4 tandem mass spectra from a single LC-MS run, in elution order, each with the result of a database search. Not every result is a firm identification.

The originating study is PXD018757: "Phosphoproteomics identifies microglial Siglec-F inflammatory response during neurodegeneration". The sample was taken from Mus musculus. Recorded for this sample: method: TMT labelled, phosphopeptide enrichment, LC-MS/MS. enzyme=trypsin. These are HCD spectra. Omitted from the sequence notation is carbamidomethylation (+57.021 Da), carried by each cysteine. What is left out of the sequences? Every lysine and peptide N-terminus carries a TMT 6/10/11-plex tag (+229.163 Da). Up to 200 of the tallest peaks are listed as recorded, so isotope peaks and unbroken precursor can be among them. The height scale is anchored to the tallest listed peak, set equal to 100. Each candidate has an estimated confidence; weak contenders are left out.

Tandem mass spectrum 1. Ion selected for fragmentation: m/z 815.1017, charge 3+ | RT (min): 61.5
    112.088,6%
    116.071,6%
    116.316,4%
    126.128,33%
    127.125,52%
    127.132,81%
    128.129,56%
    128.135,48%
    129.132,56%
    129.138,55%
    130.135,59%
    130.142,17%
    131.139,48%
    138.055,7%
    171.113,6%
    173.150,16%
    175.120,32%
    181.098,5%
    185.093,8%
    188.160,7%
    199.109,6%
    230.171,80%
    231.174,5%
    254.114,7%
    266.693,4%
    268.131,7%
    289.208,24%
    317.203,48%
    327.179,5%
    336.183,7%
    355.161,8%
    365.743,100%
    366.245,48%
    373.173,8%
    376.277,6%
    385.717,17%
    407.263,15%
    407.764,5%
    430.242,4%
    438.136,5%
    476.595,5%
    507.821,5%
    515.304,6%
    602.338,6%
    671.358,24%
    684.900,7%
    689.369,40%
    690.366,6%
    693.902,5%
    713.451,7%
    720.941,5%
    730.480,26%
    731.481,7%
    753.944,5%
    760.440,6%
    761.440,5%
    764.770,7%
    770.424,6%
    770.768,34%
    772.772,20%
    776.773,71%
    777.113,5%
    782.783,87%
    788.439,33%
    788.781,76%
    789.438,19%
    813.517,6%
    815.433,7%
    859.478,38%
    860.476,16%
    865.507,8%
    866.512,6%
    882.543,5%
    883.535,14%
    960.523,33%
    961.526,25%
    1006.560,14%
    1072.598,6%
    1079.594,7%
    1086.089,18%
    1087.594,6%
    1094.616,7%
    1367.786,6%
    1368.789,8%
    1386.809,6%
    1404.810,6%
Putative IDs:
1. SPTSSVATPSSTIST[+79.9663]PTKR - 85%
2. SPTSSVATPSSTIS[+79.9663]TPTKR - 5%
Same sequence; the site is what is uncertain.
Calculated mass: 2442.2773 Da | Protein match: Connector enhancer of kinase suppressor of ras 2 (Cnksr2, Q80YA9) | Taxon: Mus musculus | Order taken from the database: P2-T3, P9-T15, P16-T17
Annotated peaks for the first candidate:
immonium R-NH3: 112.088
reporter ion: 126.128
reporter ion: 127.125
reporter ion: 127.132
reporter ion: 128.129
reporter ion: 128.135
reporter ion: 129.132
reporter ion: 129.138
reporter ion: 130.135
reporter ion: 130.142
reporter ion: 131.139
int. VA: 171.113
y1: 175.120
int. PT-H2O: 181.098
int. PS: 185.093
int. PT: 199.109
cleaved tag: 230.171
cleaved tag+i: 231.174
y2^2: 266.693
a1: 289.208
b1: 317.203
y4^2: 365.743
y4^2+i: 366.245
int. PTSS: 373.173
y5-H3PO4^2: 407.263
y5-H3PO4^2+i: 407.764
b3: 515.304
b4: 602.338
b5-H2O: 671.358
b5: 689.369
b5+i: 690.366
y4-NH3: 713.451
y4: 730.480
y4+i: 731.481
a6: 760.440
a6+i: 761.440
b6-H2O: 770.424
b6: 788.439
b6+i: 789.438
b7: 859.478
b7+i: 860.476
b8: 960.523
b8+i: 961.526

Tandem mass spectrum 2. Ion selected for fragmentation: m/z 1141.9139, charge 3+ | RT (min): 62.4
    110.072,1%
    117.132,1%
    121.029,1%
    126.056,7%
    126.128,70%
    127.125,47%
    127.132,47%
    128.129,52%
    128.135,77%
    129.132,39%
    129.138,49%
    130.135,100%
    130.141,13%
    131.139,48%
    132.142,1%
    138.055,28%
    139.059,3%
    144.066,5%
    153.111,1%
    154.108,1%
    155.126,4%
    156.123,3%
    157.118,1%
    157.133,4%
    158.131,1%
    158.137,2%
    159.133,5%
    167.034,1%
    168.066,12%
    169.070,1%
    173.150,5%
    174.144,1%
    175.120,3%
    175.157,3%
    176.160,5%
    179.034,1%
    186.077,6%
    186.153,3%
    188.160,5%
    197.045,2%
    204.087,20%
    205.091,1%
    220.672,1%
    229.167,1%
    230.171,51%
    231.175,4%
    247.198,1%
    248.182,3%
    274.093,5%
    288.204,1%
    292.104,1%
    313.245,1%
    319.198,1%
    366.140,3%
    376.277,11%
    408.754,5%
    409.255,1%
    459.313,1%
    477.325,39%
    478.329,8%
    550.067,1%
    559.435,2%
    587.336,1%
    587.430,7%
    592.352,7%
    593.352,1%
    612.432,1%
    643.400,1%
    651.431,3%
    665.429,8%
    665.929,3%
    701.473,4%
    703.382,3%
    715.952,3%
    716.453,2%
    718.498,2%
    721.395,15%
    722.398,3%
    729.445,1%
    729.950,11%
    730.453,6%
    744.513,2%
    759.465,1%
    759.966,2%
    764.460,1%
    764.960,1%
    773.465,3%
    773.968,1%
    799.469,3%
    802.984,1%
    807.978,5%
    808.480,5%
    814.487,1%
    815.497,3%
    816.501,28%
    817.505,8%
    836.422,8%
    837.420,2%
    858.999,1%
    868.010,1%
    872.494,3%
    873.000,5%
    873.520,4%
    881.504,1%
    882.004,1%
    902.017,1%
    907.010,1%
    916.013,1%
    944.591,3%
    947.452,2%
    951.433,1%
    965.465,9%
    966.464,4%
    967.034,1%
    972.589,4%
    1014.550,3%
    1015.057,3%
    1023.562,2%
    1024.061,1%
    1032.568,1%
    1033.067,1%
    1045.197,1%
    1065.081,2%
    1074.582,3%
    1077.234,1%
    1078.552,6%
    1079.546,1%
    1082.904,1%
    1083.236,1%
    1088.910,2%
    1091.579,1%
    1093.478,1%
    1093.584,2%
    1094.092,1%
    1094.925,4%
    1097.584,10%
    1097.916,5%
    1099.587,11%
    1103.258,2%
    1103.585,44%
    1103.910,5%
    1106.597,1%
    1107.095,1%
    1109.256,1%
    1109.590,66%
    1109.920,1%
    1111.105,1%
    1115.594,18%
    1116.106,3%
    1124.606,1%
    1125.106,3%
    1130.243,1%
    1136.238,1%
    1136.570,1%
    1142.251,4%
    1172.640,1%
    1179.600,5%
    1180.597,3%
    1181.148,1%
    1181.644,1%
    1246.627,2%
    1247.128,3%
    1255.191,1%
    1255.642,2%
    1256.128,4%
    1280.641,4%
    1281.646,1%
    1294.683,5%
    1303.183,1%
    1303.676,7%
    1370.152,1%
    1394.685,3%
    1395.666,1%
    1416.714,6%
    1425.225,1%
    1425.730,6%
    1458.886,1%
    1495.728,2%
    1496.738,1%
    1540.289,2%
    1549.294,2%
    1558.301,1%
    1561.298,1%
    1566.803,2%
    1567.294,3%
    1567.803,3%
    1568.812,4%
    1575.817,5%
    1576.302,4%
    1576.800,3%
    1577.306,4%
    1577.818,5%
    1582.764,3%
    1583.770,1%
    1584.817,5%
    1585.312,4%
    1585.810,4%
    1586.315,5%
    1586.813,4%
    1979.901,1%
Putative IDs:
1. KNDGVKESS[+79.9663]ESTNTTIEDEDTK - 65%
2. KNDGVKES[+79.9663]SESTNTTIEDEDTK - 35%
Same sequence; the site is what is uncertain.
Protein match: Calcium/calmodulin-dependent protein kinase type II subunit alpha (Camk2a, P11798) | Taxon: Mus musculus
Annotated peaks for the first candidate:
reporter ion: 126.128
reporter ion: 127.125
reporter ion: 127.132
reporter ion: 128.129
reporter ion: 128.135
reporter ion: 129.132
reporter ion: 129.138
reporter ion: 130.135
reporter ion: 130.141
reporter ion: 131.139
reporter ion+i: 132.142
cleaved tag: 230.171
cleaved tag+i: 231.175
y1: 376.277
b3^2: 408.754
b3^2+i: 409.255
y2-H2O: 459.313
y2: 477.325
y2+i: 478.329
a1: 559.435
b1: 587.430
y3: 592.352
y3+i: 593.352
int. GVKE: 643.400
b6^2: 665.429
b6^2+i: 665.929
b2: 701.473
y4-H2O: 703.382
y4: 721.395
y4+i: 722.398
b7^2: 729.950
b7^2+i: 730.453
b8-H2O^2: 764.460
b8-H2O^2+i: 764.960
b8^2: 773.465
b8^2+i: 773.968
b3-NH3: 799.469
b9-H3PO4^2: 807.978
b9-H3PO4^2+i: 808.480
b3: 816.501
b3+i: 817.505
y5: 836.422
y5+i: 837.420
b10-H3PO4^2: 872.494
b10-H3PO4^2+i: 873.000
b4: 873.520
b11-H3PO4^2: 916.013
a5: 944.591
y6-H2O: 947.452
y6: 965.465
y6+i: 966.464
b5: 972.589
b13-H3PO4^2: 1023.562
b13-H3PO4^2+i: 1024.061
y7: 1078.552
y7+i: 1079.546
prec-H3PO4^3: 1109.256
b15-H3PO4^2: 1124.606
b15-H3PO4^2+i: 1125.106
prec-NH3^3: 1136.238
prec-NH3^3+i: 1136.570
y8: 1179.600
y8+i: 1180.597
b16-H3PO4^2: 1181.148
b16-H3PO4^2+i: 1181.644
y19-H3PO4^2: 1255.642
y9: 1280.641
y9+i: 1281.646
b18-H3PO4^2: 1303.183
y10: 1394.685
b20-H3PO4^2: 1425.225
b7: 1458.886
y11: 1495.728
y11+i: 1496.738
y12: 1582.764
y12+i: 1583.770

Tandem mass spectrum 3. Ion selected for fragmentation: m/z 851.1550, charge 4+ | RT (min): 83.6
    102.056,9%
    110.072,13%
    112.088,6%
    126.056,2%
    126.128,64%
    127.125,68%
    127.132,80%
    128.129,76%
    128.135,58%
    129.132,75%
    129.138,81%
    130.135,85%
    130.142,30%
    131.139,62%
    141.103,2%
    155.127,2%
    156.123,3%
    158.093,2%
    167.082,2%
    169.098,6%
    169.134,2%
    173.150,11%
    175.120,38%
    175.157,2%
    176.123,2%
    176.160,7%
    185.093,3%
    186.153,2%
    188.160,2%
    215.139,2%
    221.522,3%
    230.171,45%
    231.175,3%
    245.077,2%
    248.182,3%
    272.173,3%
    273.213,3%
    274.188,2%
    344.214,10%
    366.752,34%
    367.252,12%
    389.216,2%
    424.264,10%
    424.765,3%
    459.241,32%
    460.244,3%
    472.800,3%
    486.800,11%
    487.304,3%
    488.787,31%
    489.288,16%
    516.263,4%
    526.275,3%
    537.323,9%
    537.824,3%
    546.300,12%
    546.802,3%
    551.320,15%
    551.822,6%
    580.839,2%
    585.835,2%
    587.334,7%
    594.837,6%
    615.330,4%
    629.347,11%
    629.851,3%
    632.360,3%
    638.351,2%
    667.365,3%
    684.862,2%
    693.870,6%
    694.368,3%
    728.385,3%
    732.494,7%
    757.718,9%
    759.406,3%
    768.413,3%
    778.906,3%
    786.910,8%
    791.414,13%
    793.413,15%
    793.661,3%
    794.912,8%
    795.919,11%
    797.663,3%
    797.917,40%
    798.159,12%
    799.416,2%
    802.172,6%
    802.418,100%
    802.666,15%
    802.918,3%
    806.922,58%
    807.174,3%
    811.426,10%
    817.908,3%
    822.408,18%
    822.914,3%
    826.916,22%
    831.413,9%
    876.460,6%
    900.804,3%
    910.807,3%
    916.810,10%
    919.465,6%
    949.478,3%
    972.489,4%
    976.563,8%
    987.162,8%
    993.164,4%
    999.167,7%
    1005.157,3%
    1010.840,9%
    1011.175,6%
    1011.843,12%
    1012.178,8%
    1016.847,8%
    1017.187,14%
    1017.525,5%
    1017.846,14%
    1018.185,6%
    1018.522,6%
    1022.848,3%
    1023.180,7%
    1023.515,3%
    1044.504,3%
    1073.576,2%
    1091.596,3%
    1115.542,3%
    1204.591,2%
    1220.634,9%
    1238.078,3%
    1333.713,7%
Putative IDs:
1. NDGVKESS[+79.9663]ESTNTT[+79.9663]IEDEDTKVR - 20%
2. NDGVKESS[+79.9663]ES[+79.9663]TNTTIEDEDTKVR - 20%
3. NDGVKESS[+79.9663]ESTNT[+79.9663]TIEDEDTKVR - 15%
4. NDGVKESS[+79.9663]EST[+79.9663]NTTIEDEDTKVR - 15%
Same sequence; the site is what is uncertain.
Annotated peaks for the first candidate:
immonium E: 102.056
immonium R-NH3: 112.088
reporter ion: 126.128
reporter ion: 127.125
reporter ion: 127.132
reporter ion: 128.129
reporter ion: 128.135
reporter ion: 129.132
reporter ion: 129.138
reporter ion: 130.135
reporter ion: 130.142
reporter ion: 131.139
y1-NH3: 158.093
y1: 175.120
y1+i: 176.123
cleaved tag: 230.171
cleaved tag+i: 231.175
y2: 274.188
b1: 344.214
y4^2: 366.752
y4^2+i: 367.252
y5^2: 424.264
y5^2+i: 424.765
b2: 459.241
b2+i: 460.244
b5^2: 486.800
b5^2+i: 487.304
y6^2: 488.787
y6^2+i: 489.288
b3: 516.263
y7^2: 546.300
y7^2+i: 546.802
b6^2: 551.320
b6^2+i: 551.822
b7-H2O^2: 585.835
a4: 587.334
b7^2: 594.837
b4: 615.330
b8-H3PO4^2: 629.347
b8-H3PO4^2+i: 629.851
y9^2: 667.365
b9-H3PO4^2: 693.870
b9-H3PO4^2+i: 694.368
y4: 732.494
y11-H3PO4^2: 759.406
y6: 976.563
y7-H2O: 1073.576
y7: 1091.596
y8: 1220.634
y9: 1333.713

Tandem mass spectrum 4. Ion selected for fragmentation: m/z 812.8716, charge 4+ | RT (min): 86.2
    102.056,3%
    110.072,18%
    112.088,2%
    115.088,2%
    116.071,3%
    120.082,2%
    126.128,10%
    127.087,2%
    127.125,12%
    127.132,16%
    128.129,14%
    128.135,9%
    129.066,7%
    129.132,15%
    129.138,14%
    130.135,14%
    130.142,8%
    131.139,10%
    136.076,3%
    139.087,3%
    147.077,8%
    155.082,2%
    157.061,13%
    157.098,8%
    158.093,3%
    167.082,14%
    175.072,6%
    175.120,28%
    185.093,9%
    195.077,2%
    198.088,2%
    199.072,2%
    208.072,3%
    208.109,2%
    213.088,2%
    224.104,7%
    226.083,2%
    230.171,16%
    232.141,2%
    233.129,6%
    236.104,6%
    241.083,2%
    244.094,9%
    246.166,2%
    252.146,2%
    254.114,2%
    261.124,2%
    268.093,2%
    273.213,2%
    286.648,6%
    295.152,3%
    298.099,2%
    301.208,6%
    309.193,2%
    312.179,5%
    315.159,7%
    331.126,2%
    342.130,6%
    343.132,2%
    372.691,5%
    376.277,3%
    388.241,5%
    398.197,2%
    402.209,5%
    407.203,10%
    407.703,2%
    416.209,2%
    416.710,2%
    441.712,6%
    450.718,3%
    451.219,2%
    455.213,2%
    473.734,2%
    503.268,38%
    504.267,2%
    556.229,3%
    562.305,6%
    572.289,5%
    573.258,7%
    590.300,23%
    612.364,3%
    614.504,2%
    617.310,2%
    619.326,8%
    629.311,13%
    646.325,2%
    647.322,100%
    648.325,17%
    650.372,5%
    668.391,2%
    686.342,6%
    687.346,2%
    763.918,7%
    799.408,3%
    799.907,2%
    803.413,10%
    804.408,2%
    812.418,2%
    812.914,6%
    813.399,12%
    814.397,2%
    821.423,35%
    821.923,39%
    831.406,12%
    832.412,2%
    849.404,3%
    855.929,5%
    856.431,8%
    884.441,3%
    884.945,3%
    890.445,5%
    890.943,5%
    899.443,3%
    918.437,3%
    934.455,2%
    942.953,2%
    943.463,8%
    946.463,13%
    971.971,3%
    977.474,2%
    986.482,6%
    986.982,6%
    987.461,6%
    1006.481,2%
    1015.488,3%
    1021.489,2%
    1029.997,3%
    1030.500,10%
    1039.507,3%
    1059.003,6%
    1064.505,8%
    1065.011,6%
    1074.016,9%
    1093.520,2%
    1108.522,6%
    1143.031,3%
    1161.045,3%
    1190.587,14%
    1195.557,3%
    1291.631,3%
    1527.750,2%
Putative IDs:
1. ASDSGPSSSSSSSSS[+79.9663]PPRTPFPYITCHR - 95%
Calculated mass: 3247.4444 Da | Protein match: Drebrin (Dbn1, Q9QXS6) | Taxon: Mus musculus | Order taken from the database: P6-S7, S9-S15, P16-R18, T25-C26
Annotated peaks:
immonium H: 110.072
immonium R-NH3: 112.088
immonium F: 120.082
reporter ion: 126.128
int. GP-CO: 127.087
reporter ion: 127.125
reporter ion: 127.132
reporter ion: 128.129
reporter ion: 128.135
reporter ion: 129.132
reporter ion: 129.138
reporter ion: 130.135
reporter ion: 130.142
reporter ion: 131.139
immonium Y: 136.076
int. SS-CO: 147.077
int. GP: 155.082
int. SS-H2O: 157.061
int. PS-CO: 157.098
y1-NH3: 158.093
int. PS-H2O: 167.082
int. SS: 175.072
y1: 175.120
int. PS: 185.093
cleaved tag: 230.171
int. PY-CO: 233.129
int. PY: 261.124
a1: 273.213
y2-NH3: 295.152
int. CH: 298.099
b1: 301.208
y2: 312.179
b2: 388.241
y7^2: 473.734
b3: 503.268
b3+i: 504.267
y4-NH3: 556.229
a4: 562.305
b4-H2O: 572.289
y4: 573.258
b4: 590.300
a5: 619.326
b5-H2O: 629.311
y10^2: 646.325
b5: 647.322
b5+i: 648.325
y5: 686.342
y5+i: 687.346
a7: 803.413
y13^2: 821.423
y13^2+i: 821.923
b7: 831.406
b7+i: 832.412
y6: 849.404
y14-H3PO4^2: 855.929
y14-H3PO4^2+i: 856.431
a8: 890.445
y15-H3PO4^2: 899.443
b8: 918.437
y7: 946.463
y17-H3PO4^2: 986.482
y17-H3PO4^2+i: 986.982
b9-H2O: 987.461
y18-H3PO4^2: 1029.997
y8: 1093.520
y9: 1190.587
y10: 1291.631
y12-NH3: 1527.750